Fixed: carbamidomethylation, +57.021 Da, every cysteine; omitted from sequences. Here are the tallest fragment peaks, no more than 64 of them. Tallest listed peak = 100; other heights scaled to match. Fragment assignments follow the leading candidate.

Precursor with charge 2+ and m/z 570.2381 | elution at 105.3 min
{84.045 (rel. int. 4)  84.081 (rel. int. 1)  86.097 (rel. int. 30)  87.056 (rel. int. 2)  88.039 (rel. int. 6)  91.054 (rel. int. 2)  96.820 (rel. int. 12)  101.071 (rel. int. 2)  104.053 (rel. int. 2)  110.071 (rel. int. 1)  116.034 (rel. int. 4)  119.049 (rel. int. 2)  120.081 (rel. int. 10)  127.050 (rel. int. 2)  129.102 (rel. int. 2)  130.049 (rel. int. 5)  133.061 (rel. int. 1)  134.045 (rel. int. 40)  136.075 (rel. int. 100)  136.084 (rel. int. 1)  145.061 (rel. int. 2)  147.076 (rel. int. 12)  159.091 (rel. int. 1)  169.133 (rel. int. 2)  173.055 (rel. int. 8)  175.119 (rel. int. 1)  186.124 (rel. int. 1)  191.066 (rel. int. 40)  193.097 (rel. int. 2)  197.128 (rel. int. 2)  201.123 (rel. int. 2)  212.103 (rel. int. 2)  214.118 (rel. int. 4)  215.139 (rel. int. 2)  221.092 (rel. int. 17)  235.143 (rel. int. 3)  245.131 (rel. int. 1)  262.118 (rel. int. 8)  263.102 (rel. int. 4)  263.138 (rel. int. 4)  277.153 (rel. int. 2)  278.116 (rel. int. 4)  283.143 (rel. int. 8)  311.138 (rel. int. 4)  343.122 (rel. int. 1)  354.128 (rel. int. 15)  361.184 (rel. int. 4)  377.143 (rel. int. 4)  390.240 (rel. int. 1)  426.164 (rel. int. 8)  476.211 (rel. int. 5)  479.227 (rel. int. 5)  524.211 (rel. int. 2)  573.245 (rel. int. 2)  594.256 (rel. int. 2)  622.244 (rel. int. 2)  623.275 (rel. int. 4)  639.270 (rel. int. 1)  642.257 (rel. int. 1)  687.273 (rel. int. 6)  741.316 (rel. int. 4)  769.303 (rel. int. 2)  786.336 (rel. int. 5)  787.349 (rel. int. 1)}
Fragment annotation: y1 +D (134.045) | y2 +G (191.066) | y3 +Y (354.128) | b2 +YF (311.138) | b3 +D (426.164) | b5 +FN (687.273) | b6 +V (786.336) | y1-18 (116.034) | y2-18 (173.055) | a2 (283.143) | int. NV-28 (186.124) | int. YG-28 (193.097) | int. NV (214.118) | int. YG (221.092) | int. VY-28 (235.143) | int. FN (262.118) | int. FD (263.102) | int. VY (263.138) | int. FNV (361.184) | int. DFN (377.143) | int. DFNV (476.211) | int. FDFN (524.211) | immonium N (87.056) | immonium D (88.039) | immonium F (120.081) | immonium Y (136.075)
Assignment: YFDFNVYGD
Reliability: 99%
PTMs: none
Theoretical neutral mass: 1138.4607 Da
Matched intensity: 71%
Cleavages seen: 6 of 8
Organism: Escherichia coli
Neutral mass: 1138.462 Da
Stretches of unproven order: Y1-F2, F4-N5

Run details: Source species: Escherichia coli. Protease: trypsin. Tandem mass spectra were obtained on Q Exactive Plus by means of HCD fragmentation.